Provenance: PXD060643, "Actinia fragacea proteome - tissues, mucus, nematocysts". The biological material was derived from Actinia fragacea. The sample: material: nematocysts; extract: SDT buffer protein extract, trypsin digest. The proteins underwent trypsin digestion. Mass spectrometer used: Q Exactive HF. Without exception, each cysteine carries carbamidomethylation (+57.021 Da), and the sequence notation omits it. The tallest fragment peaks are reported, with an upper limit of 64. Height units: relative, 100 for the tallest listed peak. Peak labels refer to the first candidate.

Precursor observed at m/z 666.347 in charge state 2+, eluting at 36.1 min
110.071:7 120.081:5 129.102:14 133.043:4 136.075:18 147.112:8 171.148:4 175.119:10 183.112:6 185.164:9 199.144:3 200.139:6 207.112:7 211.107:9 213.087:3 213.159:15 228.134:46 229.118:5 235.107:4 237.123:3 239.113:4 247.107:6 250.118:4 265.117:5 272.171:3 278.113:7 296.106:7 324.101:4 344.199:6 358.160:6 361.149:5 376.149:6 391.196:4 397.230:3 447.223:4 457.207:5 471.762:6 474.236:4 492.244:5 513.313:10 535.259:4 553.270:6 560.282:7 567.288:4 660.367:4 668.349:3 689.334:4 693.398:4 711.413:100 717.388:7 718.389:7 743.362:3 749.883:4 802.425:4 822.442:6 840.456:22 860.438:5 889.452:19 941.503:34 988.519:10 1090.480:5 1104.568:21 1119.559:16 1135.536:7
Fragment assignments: 175.119 (y1 +R) | 513.313 (y4 +PIQ) | 711.413 (y6 +PT) | 840.456 (y7 +E) | 941.503 (y8 +T) | 1104.568 (y9 +Y) | 228.134 (b2 +LN) | 391.196 (b3 +Y) | 492.244 (b4 +T) | 693.398 (y6-H2O) | 822.442 (y7-H2O) | 211.107 (b2-NH3) | 474.236 (b4-H2O) | 200.139 (a2) | 237.123 (int YT-CO) | 247.107 (int YT-H2O) | 250.118 (int NY-CO) | 265.117 (int YT) | 278.113 (int NY) | 136.075 (immonium Y)
Candidate: LNYTEPTPIQR, 0.90
Modified residues: none
Cleavages seen: 6 of 10
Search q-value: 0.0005
From protein: Probable ATP-dependent RNA helicase DDX23 (LOC116303159, A0A6P8INQ2)
Residues: 376-386